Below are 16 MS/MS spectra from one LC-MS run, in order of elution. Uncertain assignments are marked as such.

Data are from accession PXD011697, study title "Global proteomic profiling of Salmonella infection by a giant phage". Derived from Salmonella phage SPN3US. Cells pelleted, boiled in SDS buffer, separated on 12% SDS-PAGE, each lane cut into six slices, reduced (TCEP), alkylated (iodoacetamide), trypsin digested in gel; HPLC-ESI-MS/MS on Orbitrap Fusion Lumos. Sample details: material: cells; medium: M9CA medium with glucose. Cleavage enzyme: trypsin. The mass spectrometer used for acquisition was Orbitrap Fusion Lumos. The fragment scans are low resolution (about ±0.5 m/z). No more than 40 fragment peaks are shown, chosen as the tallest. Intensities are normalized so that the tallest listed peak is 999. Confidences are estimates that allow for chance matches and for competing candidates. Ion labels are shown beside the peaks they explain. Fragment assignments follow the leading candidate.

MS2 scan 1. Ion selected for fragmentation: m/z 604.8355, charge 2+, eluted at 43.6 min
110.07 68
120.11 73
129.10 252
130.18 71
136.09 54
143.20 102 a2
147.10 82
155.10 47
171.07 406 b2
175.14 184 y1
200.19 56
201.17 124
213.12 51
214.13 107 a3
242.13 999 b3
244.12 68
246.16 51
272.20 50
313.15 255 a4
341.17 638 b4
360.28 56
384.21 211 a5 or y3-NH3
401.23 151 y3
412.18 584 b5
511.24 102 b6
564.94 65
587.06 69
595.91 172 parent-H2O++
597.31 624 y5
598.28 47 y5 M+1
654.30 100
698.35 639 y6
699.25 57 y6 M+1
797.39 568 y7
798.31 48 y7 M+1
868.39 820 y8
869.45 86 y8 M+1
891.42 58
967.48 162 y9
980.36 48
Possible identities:
#1 [+26.0157]-SGAVAVTPVPER: fairly confident, 90%
Modified residues: an acetaldehyde adduct on the N-terminus
Error: +0.3 ppm
Measured neutral mass: 1207.656 Da

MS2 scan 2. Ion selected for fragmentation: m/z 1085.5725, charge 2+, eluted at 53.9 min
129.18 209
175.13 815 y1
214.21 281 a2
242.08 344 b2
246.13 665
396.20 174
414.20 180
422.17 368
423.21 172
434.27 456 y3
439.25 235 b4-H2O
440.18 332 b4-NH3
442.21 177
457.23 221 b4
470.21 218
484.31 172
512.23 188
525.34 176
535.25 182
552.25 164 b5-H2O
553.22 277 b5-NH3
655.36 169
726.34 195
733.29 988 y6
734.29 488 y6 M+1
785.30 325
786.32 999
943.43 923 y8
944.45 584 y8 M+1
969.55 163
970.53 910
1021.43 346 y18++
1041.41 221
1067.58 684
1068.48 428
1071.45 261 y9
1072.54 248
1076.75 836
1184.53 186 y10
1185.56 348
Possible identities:
#1 QLNTLGQDDIKPIPSDMKR as its M+1 isotope: confident, 99%
Modified residues: none
Measured neutral mass: 2169.130 Da (M+1 peak)

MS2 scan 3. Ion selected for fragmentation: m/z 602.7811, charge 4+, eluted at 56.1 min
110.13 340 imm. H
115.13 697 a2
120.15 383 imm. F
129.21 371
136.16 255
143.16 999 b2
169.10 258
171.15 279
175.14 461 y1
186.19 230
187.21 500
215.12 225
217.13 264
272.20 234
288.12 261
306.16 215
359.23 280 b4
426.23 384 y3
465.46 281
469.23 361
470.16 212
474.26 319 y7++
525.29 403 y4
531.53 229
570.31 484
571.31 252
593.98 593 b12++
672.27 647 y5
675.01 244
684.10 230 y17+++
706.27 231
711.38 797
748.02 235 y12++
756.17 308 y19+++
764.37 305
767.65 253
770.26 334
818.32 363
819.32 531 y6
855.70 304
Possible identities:
#1 AASEAVK[+57.0215]EAANSC[+57.0215]DQFFVNHR: tentative, 60%
Measured neutral mass: 2407.095 Da

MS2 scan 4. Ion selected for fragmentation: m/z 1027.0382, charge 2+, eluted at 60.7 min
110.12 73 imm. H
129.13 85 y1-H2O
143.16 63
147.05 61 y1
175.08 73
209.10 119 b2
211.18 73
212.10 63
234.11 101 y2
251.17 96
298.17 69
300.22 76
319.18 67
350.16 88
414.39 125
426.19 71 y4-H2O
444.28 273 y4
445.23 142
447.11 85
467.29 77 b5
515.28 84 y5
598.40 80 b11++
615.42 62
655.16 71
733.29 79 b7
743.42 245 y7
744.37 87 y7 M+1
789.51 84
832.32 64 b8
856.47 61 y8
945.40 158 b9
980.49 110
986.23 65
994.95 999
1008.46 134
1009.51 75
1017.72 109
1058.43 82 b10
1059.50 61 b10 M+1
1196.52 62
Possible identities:
#1 AHNSGHEVLIHLPMAPLSK as its M+2 isotope: leaning, 65%
#2 AHN[+0.9840]SGHEVLIHLPMAPLSK as its M+1 isotope: doubtful, 20%
A deamidated peptide is hard to tell from a heavier isotope of the unmodified one.
Measured neutral mass: 2052.062 Da (M+2 peak)

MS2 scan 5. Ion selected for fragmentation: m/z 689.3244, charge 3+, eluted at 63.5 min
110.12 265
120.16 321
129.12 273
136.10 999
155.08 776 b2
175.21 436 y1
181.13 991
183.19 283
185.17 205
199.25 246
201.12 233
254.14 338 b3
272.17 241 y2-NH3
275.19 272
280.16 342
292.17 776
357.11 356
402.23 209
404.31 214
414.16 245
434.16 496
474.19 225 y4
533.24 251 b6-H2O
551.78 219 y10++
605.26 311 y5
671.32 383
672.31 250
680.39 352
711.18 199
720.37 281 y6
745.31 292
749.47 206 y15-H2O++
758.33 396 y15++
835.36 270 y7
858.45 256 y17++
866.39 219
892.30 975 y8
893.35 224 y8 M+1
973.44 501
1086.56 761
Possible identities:
#1 [+26.0157]-AGVPTVPGSDGPLGDDMNANR: fairly confident, 85%
Modified residues: an acetaldehyde adduct on the N-terminus
Error: -1.0 ppm
Measured neutral mass: 2064.951 Da

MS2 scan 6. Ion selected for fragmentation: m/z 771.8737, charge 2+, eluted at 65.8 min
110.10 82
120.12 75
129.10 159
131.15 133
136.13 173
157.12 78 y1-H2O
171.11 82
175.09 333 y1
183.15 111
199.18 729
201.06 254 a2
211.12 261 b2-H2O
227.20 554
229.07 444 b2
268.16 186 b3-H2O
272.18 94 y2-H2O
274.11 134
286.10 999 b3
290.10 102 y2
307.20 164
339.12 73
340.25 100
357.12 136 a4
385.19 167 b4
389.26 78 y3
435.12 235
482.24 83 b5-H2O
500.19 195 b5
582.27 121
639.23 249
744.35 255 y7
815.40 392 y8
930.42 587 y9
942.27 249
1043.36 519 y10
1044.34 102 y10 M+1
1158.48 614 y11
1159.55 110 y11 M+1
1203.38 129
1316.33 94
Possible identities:
#1 [+42.0106]-DAGVDIDAGNALVDR: tentative, 45%
Measured neutral mass: 1541.733 Da

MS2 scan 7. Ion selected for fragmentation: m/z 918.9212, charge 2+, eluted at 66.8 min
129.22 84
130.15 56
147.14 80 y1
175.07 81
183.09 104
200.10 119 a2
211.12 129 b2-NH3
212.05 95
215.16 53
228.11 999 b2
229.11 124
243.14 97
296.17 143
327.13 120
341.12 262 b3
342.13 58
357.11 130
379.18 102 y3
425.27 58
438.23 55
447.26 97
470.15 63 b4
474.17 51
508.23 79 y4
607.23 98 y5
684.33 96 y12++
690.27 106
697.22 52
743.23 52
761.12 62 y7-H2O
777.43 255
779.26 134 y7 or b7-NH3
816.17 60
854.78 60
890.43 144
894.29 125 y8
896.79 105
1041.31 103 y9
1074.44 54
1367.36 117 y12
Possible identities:
#1 LNIEPNDFN[+0.9840]GDVETMK: confident, 98%
Modified residues: deamidation on N9
Error: +1.7 ppm
Measured neutral mass: 1835.828 Da

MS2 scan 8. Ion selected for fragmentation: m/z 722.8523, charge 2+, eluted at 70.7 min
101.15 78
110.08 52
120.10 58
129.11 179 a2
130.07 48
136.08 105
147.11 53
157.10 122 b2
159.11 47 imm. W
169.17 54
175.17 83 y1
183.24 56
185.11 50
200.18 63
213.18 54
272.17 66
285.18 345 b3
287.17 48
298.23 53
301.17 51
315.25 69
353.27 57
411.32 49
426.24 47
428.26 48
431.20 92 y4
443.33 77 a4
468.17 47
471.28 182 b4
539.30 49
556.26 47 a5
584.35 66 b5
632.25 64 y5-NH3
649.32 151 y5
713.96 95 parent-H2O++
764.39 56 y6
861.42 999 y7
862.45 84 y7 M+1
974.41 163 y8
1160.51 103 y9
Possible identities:
#1 GVQWIPDW[+31.9898]GQAR: fairly confident, 85%
Modified residues: dioxidation on W8
Error: +0.4 ppm
Measured neutral mass: 1443.690 Da

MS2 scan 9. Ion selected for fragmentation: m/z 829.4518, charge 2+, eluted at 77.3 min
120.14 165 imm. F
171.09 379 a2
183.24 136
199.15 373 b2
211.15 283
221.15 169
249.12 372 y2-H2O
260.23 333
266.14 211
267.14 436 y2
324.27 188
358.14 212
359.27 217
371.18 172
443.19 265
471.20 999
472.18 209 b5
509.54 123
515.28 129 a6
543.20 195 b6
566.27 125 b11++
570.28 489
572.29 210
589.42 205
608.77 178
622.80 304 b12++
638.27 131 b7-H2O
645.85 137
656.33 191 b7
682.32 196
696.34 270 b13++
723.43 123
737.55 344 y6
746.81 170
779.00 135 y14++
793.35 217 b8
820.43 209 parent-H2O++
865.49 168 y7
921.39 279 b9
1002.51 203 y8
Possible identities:
#1 TPTGDAIHKPLIFTF: confident, 99%
Modified residues: none
Error: +0.9 ppm
Measured neutral mass: 1656.889 Da
Specificity: one end was not made by the enzyme

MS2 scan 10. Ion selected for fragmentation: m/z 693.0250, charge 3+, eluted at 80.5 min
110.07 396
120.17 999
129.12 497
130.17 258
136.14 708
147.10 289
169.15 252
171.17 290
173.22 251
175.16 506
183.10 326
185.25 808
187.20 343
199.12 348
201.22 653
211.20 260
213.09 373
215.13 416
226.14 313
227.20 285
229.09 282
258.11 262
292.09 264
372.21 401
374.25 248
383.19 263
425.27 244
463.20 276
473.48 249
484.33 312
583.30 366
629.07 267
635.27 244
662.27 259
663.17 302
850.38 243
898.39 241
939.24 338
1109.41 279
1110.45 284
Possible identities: no reliable match
Measured neutral mass: 2076.053 Da

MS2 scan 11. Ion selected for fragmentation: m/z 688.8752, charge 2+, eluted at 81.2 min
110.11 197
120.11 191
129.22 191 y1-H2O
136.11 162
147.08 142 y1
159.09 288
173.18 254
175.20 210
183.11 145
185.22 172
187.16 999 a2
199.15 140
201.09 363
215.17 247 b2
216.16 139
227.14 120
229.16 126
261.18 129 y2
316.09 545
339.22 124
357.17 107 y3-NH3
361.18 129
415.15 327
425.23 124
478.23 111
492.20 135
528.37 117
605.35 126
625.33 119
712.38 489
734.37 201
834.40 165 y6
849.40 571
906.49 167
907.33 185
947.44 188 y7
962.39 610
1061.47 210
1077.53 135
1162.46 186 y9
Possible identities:
#1 TLSQLEW[+31.9898]LINK: fairly confident, 85%
Modified residues: dioxidation on W7
Error: +0.8 ppm
Measured neutral mass: 1375.736 Da

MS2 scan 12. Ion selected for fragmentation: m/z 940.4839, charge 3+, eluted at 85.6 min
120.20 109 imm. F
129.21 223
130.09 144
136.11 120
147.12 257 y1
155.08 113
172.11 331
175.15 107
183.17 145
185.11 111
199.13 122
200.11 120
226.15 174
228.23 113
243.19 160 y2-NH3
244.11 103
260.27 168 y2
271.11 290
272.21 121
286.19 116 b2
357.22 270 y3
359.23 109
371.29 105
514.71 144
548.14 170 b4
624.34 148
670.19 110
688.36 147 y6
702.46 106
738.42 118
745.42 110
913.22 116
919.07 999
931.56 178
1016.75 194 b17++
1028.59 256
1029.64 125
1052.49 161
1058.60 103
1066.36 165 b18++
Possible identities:
#1 ERFDWVAFDESRPLPVSVPSM[+15.9949]PLK as its M+1 isotope: fairly confident, 85%
Modified residues: oxidation on M21
Measured neutral mass: 2818.430 Da (M+1 peak)

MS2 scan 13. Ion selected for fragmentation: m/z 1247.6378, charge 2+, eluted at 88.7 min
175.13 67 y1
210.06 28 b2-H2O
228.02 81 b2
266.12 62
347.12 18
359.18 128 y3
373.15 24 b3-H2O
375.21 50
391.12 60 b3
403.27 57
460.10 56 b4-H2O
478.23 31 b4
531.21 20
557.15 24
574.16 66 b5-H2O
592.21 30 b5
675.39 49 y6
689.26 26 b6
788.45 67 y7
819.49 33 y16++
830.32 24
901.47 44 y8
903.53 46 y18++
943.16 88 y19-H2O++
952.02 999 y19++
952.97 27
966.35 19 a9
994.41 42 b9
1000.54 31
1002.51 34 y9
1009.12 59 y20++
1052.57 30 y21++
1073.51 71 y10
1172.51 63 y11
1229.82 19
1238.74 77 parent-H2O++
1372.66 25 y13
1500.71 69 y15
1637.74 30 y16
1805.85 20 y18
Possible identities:
#1 [+42.0106]-ANYSNPPAHGASIVATILSNDALR: fairly confident, 90%
Modified residues: acetylation on the N-terminus
Error: -0.1 ppm
Measured neutral mass: 2493.261 Da

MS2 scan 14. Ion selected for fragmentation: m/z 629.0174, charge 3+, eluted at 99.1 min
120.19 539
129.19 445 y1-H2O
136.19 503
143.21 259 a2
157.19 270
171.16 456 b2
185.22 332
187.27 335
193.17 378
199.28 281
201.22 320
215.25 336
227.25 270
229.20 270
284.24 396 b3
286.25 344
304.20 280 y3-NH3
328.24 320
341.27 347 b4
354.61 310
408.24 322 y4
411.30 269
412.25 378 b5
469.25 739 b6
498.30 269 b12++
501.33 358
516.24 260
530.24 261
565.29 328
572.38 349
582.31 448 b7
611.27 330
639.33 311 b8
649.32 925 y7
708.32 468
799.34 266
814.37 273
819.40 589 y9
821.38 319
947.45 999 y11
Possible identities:
#1 [+26.0157]-SGIGAGIGSLVGAGIGALSSSK: fairly confident, 90%
Modified residues: an acetaldehyde adduct on the N-terminus
Error: -0.7 ppm
Measured neutral mass: 1884.030 Da

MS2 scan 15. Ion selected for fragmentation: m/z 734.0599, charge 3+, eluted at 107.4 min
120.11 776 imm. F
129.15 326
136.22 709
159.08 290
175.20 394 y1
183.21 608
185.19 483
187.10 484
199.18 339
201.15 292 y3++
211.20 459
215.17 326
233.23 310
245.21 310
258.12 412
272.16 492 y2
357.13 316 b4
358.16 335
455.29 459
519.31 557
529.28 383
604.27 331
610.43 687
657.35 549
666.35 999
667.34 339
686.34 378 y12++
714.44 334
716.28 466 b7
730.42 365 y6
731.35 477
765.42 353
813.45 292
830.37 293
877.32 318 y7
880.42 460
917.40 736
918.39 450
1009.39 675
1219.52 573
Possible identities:
#1 VAGEVFILPLNAVM[+15.9949]ESLQ[+0.9840]PR: fairly confident, 85%
Modified residues: oxidation on M14 and deamidation on Q18
Error: -1.4 ppm
Measured neutral mass: 2199.158 Da

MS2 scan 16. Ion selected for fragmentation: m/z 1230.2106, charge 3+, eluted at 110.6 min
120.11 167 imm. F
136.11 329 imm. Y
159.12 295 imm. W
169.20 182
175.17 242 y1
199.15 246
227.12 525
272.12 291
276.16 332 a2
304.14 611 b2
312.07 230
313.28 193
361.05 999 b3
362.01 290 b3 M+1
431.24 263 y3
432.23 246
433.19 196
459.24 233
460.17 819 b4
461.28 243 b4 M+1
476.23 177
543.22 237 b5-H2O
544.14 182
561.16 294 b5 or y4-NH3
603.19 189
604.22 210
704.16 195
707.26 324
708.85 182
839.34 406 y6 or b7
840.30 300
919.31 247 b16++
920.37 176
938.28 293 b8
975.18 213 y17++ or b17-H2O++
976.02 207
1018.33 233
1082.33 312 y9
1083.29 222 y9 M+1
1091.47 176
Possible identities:
#1 [+26.0157]-NYGVTYDVTSWTDVLPEFGGDTYGADNFM[+15.9949]QQR: tentative, 40%
Measured neutral mass: 3687.610 Da